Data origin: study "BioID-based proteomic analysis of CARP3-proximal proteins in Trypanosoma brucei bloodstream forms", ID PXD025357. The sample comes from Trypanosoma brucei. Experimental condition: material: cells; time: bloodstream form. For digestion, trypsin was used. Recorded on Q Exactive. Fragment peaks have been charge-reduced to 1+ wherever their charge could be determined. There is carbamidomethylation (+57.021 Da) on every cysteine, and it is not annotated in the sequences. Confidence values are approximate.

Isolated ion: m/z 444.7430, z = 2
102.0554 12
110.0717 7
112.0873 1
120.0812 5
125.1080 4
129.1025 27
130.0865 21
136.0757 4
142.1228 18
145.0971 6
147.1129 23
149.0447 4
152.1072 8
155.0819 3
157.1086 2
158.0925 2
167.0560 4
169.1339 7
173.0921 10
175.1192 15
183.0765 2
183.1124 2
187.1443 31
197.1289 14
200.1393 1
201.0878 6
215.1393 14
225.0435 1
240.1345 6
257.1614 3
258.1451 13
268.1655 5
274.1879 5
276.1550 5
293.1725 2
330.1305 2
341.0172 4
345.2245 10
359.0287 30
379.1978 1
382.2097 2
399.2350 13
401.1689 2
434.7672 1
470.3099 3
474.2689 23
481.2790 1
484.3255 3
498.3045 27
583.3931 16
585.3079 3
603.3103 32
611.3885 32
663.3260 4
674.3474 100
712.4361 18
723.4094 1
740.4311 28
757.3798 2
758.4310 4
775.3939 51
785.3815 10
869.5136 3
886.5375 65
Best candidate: LTAEEAVR
ID confidence: 0.99
Chemical formula: C37H65N11O14 | Matched intensity: 42% | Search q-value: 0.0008 | Taxon: Trypanosoma brucei | Observed mass: 887.471 Da
Peak assignments: 102.0554 Imm-E; 112.0873 Imm-R-NH3; 157.1086 y1-H2O; 158.0925 y1-NH3; 175.1192 y1; 187.1443 a2; 197.1289 b2-H2O; 215.1393 b2; 257.1614 y2-NH3; 268.1655 b3-H2O; 274.1879 y2; 330.1305 AEE internal; 345.2245 y3; 379.1978 y7-H2O++; 401.1689 AEEA internal; 474.2689 y4; 603.3103 y5; 674.3474 y6; 757.3798 y7-H2O; 775.3939 y7